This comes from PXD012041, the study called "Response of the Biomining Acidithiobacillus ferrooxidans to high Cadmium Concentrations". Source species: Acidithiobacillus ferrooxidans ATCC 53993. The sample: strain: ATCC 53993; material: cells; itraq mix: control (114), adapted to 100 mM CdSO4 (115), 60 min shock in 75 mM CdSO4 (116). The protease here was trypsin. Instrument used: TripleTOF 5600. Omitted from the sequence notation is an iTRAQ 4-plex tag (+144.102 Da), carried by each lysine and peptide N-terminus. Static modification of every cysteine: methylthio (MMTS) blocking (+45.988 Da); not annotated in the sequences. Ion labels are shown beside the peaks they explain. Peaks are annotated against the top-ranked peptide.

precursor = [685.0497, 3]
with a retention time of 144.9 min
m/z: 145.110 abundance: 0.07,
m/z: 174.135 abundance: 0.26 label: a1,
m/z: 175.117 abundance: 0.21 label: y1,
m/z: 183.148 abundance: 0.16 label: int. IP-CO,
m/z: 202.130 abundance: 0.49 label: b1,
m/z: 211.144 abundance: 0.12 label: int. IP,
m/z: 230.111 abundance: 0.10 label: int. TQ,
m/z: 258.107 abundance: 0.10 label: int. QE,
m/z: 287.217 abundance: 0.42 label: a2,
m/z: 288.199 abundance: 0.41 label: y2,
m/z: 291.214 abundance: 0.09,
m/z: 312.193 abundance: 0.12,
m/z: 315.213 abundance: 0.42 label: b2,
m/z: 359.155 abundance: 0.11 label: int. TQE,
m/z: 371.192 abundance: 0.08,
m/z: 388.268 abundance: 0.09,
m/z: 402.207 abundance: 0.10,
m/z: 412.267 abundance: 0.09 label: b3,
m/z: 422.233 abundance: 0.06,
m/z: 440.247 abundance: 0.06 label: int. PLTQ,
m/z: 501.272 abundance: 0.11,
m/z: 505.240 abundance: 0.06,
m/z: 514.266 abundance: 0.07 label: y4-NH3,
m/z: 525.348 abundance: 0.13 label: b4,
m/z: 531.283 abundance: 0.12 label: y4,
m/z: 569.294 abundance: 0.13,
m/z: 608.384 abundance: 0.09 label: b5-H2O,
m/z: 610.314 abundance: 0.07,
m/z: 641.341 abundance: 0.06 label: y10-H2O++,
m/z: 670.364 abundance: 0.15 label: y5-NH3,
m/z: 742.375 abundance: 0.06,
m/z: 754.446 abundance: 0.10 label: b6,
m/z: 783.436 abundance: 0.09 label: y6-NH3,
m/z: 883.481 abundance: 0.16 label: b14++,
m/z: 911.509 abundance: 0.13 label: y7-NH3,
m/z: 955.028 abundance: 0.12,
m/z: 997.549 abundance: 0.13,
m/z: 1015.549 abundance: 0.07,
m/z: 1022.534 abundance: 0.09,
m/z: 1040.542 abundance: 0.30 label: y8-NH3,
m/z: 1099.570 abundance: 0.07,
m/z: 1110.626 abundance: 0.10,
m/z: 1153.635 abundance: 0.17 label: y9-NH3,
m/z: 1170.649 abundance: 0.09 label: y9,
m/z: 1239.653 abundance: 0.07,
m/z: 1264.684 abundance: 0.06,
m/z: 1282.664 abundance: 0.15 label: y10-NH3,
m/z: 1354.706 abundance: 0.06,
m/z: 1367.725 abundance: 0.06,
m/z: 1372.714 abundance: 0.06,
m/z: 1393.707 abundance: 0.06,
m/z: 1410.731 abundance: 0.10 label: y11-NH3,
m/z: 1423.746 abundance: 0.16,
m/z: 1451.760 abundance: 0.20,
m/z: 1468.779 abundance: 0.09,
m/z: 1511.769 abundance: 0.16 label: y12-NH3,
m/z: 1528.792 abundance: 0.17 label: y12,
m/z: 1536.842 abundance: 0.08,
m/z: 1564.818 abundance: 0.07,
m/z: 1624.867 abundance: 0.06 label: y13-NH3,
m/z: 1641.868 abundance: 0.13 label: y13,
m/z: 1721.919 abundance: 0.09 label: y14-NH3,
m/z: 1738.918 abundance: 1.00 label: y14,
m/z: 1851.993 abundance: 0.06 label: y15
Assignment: GIPLTQEIEQIRNELR (almost certain, 99%)
Molecular formula: C86[13C]3H153N26[15N]O28
Source protein: DNA-directed RNA polymerase subunit beta' (rpoC, B7J461)
Neutral mass: 2052.127 Da